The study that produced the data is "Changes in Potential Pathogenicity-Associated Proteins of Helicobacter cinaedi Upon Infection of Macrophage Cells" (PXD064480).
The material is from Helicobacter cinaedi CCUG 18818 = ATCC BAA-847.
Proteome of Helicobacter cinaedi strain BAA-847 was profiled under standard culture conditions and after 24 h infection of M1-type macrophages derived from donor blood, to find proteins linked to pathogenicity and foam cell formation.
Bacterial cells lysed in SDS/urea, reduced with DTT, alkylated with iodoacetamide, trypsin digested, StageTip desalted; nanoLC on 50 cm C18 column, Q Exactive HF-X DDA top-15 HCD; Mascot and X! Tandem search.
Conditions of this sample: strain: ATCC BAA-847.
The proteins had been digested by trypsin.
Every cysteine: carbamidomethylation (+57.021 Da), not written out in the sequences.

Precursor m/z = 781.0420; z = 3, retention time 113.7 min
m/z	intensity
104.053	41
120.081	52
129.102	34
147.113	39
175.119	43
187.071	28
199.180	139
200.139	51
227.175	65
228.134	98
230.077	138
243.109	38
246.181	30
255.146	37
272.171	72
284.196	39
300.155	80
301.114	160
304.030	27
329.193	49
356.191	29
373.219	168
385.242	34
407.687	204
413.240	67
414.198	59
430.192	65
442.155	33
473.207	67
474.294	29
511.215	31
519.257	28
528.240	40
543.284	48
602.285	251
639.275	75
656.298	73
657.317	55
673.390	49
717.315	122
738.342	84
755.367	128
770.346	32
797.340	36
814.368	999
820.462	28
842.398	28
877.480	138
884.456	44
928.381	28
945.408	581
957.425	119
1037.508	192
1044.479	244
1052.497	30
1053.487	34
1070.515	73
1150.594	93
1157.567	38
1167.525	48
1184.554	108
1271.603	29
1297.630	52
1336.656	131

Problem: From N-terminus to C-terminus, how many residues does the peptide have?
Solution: 22 amino acid residues.

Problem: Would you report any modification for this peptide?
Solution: No modifications to list.

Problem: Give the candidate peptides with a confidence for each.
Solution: DGGALNQVSDINLVMPDNDTPR (almost certain)

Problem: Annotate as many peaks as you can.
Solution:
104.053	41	M immonium
120.081	52	unknown
129.102	34	unknown
147.113	39	unknown
175.119	43	y1
187.071	28	unknown
199.180	139	unknown
200.139	51	internal LN-CO
227.175	65	unknown
228.134	98	internal LN
230.077	138	b3
243.109	38	internal NQ
246.181	30	unknown
255.146	37	y2-NH3
272.171	72	y2
284.196	39	unknown
300.155	80	unknown
301.114	160	b4
304.030	27	unknown
329.193	49	unknown
356.191	29	y3-NH3
373.219	168	y3
385.242	34	unknown
407.687	204	y7^2
413.240	67	unknown
414.198	59	b5
430.192	65	internal QVSD
442.155	33	internal PDND
473.207	67	y8^2
474.294	29	unknown
511.215	31	b6-NH3
519.257	28	unknown
528.240	40	b6
543.284	48	unknown
602.285	251	y5
639.275	75	b7-NH3
656.298	73	b7
657.317	55	unknown
673.390	49	unknown
717.315	122	y6
738.342	84	b8-NH3
755.367	128	b8
770.346	32	unknown
797.340	36	y7-NH3
814.368	999	y7
820.462	28	unknown
842.398	28	b9
877.480	138	unknown
884.456	44	unknown
928.381	28	y8-NH3
945.408	581	y8
957.425	119	b10
1037.508	192	unknown
1044.479	244	y9
1052.497	30	b11-H2O
1053.487	34	b11-NH3
1070.515	73	b11
1150.594	93	unknown
1157.567	38	y10
1167.525	48	b12-NH3
1184.554	108	b12
1271.603	29	y11
1297.630	52	b13
1336.656	131	unknown
Likely co-fragmented peptide: LLGELCGFAQEVVK [z=2] - y1 at 147.11, b2 at 227.18, y2 at 246.18, b3 at 284.20, b4 at 413.24, y4 at 474.29, y6 at 673.39, y8 at 877.48, y9 at 1037.51, y10 at 1150.59, y12 at 1336.66